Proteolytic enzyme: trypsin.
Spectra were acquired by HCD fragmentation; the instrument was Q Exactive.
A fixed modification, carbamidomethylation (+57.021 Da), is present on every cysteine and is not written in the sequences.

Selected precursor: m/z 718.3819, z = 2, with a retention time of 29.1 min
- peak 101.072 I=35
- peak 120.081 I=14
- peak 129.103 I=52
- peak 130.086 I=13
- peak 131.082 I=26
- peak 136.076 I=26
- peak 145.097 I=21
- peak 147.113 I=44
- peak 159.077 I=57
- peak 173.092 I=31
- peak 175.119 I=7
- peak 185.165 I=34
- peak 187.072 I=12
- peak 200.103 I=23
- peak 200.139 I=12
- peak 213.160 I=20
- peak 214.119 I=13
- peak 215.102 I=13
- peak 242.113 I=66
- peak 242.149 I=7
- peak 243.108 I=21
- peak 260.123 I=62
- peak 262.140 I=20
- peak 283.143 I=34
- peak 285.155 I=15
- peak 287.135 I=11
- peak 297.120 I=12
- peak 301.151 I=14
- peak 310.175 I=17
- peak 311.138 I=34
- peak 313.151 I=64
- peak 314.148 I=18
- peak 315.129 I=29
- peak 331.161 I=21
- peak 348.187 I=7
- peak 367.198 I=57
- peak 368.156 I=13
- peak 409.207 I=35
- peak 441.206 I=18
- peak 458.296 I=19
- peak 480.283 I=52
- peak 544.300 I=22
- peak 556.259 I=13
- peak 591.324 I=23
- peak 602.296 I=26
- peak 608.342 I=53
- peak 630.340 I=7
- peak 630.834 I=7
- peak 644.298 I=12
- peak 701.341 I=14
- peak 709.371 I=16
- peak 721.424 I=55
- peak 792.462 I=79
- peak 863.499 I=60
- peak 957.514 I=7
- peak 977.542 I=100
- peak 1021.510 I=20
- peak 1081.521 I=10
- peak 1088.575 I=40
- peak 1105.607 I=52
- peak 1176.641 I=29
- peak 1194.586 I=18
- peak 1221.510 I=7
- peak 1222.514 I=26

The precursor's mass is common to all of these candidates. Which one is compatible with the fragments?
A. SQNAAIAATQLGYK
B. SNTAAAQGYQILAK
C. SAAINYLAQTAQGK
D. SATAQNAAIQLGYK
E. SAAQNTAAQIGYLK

D fits best. Tally of matched b and y ions: 5 for A, 3 for B, 2 for C, 15 for D and 7 for E.

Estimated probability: 99%
Fragment assignments: {"977.542": "y9+", "792.462": "y7+", "242.113": "b3-H2O+", "313.151": "b4-H2O+", "260.123": "b3+", "863.499": "y8+", "159.077": "b2+", "367.198": "y3+", "721.424": "y6+", "608.342": "y5+", "480.283": "y4+", "1105.607": "y10+", "129.103": "y1-H2O+", "147.113": "y1+", "1088.575": "y10-NH3+", "101.072": "imm Q", "283.143": "int TAQ-H2O", "173.092": "int AT", "1176.641": "y11+", "131.082": "a2+", "136.076": "imm Y", "200.103": "int AQ", "331.161": "b4+", "145.097": "int AT-CO", "243.108": "int QN", "441.206": "b5-H2O+", "314.148": "int AQN", "310.175": "y2+", "709.371": "p-H2O++", "301.151": "int TAQ", "130.086": "y1-NH3+", "644.298": "b7+", "630.340": "y12-H2O++", "242.149": "int IQ", "630.834": "y12-NH3++"}